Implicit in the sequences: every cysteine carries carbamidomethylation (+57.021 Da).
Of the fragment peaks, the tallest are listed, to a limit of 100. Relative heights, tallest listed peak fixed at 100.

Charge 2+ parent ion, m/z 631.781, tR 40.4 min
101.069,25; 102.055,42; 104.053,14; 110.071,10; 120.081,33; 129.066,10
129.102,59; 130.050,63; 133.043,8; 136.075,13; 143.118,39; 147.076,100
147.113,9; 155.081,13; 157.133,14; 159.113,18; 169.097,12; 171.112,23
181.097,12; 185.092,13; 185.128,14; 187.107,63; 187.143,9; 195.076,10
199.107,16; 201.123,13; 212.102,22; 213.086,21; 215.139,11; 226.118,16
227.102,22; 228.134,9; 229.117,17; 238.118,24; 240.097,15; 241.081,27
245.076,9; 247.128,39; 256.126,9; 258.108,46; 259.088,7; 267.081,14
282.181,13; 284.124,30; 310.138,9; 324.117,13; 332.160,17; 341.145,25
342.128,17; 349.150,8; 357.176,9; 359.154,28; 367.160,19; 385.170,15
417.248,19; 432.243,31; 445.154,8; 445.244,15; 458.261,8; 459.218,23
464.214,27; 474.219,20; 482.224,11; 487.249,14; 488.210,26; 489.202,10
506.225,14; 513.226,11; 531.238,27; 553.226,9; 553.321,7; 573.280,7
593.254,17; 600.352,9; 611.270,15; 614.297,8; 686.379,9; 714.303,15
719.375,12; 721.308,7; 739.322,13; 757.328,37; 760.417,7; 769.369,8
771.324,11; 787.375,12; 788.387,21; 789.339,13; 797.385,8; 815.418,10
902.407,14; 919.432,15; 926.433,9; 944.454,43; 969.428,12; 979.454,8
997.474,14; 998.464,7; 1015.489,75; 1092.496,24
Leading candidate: QTEFPEGPTEQ, probability 0.99
Mods: none
Molecular formula: C54H79N13O22
Monoisotopic mass: 1261.5463 Da
Explained intensity: 39%
Cleavages seen: 5 of 10
Taxon: Mus musculus
Measured neutral mass: 1261.547 Da
Peaks accounted for: y1 = 147.076, y1-NH3 = 130.050, y2-H2O = 258.108, imm(E) = 102.055, y7 = 757.328, imm(F) = 120.081, internal-PEG = 284.124, b3 = 359.154, y5 = 531.238, b4-H2O = 488.210, a1 = 101.069, b3-H2O = 341.145, internal-GPT-H2O = 238.118, b2-H2O = 212.102, b2-NH3 = 213.086, y4 = 474.219, b3-NH3 = 342.128, b6-H2O = 714.303, internal-PEGPTE = 611.270, internal-EGPT = 385.170, b4 = 506.225, b7 = 789.339, y7-H2O = 739.322, b9-H2O = 969.428, y5-H2O = 513.226, b7-H2O = 771.324, internal-PEGPT = 482.224, y1-H2O = 129.066, b4-NH3 = 489.202, internal-GPT = 256.126, y2-NH3 = 259.088

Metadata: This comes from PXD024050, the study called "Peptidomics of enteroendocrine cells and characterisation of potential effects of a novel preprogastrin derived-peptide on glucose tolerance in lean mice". The biological material was derived from Mus musculus. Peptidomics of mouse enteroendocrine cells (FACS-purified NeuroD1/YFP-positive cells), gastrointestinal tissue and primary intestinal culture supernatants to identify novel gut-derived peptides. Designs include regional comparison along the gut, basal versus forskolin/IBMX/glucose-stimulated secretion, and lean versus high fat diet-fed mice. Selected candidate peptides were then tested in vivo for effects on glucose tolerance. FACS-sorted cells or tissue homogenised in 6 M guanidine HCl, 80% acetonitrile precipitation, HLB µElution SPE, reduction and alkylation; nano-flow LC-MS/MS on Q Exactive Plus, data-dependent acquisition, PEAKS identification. No protease step here; the peptides were measured undigested.